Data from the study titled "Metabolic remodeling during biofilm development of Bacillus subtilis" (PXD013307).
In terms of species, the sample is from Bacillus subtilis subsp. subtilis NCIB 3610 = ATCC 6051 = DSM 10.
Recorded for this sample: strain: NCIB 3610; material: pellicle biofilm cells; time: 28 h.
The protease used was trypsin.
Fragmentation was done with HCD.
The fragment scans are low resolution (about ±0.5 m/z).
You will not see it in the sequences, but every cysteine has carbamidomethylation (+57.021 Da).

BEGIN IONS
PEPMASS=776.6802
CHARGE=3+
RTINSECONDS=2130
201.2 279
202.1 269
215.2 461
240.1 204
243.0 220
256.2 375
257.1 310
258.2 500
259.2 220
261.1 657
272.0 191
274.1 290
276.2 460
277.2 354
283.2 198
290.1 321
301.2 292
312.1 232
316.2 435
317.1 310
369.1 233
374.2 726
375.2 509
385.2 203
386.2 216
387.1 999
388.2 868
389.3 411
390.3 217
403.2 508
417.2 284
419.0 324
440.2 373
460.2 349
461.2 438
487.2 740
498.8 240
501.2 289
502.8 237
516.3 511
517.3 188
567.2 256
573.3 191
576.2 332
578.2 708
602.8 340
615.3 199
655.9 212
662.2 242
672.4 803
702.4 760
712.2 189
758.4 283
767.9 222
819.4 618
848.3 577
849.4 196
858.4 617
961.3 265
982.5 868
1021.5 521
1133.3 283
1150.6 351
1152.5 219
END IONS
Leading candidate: EGNMSREEAEAYLADMQQQK (0.90)
Mods: none
Chemical formula: C94H150N28O37S2
Precursor error: +1.3 ppm
Matched intensity: 17%
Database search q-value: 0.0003
Observed mass: 2327.019 Da
Residues the ladder does not order: E1-N3, M4-A9, A14-D15, M16-Q17, Q18-K20
Annotation: y3 +QQK (403.2), y5 +MQ (662.2), y7 +AD (848.3), y8 +L (961.3), b3 +EGN (301.2), b9 2+ (502.8), b10 +E (1133.3), b10 2+ (567.2), b11 2+ +A (602.8), y3-H2O (385.2), y3-NH3 (386.2), b3-H2O (283.2), b5-H2O (501.2), y7 iso1 (849.4)